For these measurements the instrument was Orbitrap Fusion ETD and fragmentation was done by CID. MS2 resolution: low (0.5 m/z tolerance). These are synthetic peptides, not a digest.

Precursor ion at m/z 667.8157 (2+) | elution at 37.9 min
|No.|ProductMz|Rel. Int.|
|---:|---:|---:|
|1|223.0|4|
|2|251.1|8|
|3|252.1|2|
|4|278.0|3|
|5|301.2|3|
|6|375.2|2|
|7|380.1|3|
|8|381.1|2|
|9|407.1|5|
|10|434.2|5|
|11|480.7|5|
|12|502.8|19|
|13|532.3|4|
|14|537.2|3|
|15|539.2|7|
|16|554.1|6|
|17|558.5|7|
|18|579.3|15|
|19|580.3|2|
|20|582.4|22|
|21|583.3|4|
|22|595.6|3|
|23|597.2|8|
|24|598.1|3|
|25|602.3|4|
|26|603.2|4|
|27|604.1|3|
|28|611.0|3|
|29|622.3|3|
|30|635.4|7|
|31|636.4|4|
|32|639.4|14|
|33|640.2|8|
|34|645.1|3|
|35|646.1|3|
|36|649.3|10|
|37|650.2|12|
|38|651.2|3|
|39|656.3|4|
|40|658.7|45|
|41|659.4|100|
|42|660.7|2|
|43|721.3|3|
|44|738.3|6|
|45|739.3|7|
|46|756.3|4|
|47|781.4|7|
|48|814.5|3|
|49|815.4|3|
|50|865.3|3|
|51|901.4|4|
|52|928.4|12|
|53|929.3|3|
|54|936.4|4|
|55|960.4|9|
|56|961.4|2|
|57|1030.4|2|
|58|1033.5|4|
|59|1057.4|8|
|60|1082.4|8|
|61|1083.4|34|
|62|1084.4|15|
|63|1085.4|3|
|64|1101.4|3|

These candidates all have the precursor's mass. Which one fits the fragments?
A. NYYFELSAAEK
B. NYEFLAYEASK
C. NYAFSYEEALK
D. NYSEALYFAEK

Pick B, NYEFLAYEASK. Per candidate, the matched b and y ions number 3 for A, 13 for B, 4 for C and 3 for D.

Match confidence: 99%
Matched peaks: b2 at 278.0, b3 at 407.1, y4 at 434.2, b4-NH3 at 537.2, b4 at 554.1, y5-H2O at 579.3, y5-H2O M+1 at 580.3, y5 at 597.2, y5 M+1 at 598.1, b5-H2O at 649.3, b5-NH3 or y6-H2O at 650.2, parent-H2O++ at 658.7, b6-NH3 at 721.3, b6 at 738.3, y7 at 781.4, b7 at 901.4, y8 at 928.4, y8 M+1 at 929.3, b8 at 1030.4, y9 at 1057.4, b9-H2O at 1083.4, b9 at 1101.4